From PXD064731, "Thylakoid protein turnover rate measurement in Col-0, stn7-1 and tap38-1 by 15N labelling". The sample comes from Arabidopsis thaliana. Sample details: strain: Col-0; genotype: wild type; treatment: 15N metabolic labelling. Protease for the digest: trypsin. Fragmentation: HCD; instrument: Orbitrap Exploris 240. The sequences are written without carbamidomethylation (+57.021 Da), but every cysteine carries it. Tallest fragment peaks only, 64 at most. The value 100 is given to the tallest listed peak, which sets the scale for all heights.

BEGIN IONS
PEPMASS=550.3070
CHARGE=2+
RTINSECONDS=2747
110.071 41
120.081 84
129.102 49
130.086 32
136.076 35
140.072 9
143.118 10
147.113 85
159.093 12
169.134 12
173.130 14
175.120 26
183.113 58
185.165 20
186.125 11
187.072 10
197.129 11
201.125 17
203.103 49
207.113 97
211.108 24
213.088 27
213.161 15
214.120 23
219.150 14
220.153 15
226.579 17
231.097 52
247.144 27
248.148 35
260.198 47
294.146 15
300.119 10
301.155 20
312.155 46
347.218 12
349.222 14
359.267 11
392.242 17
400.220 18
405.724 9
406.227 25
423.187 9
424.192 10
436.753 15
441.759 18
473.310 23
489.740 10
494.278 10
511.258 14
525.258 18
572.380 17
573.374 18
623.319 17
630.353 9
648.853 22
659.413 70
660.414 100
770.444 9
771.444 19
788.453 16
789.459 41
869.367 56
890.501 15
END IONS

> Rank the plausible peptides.
(pyro)-QVTESVNVLK
Confidence: secure

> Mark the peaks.
147.113 -> y1 +K | 260.198 -> y2 +L | 359.267 -> y3 +V | 473.310 -> y4 +N | 572.380 -> y5 +V | 659.413 -> y6 +S | 788.453 -> y7 +E | 211.108 -> b2 +(pyro)-QV | 312.155 -> b3 +T | 129.102 -> y1-18 | 130.086 -> y1-17 | 770.444 -> y7-18 | 294.146 -> b3-18 | 423.187 -> b4-18 | 183.113 -> a2 | 400.220 -> internal-SVNV

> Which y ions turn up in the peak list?
y1, y2, y3, y4, y5, y6 and y7.

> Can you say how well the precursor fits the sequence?
The error is +6.7 ppm relative to the theoretical m/z of 550.3033.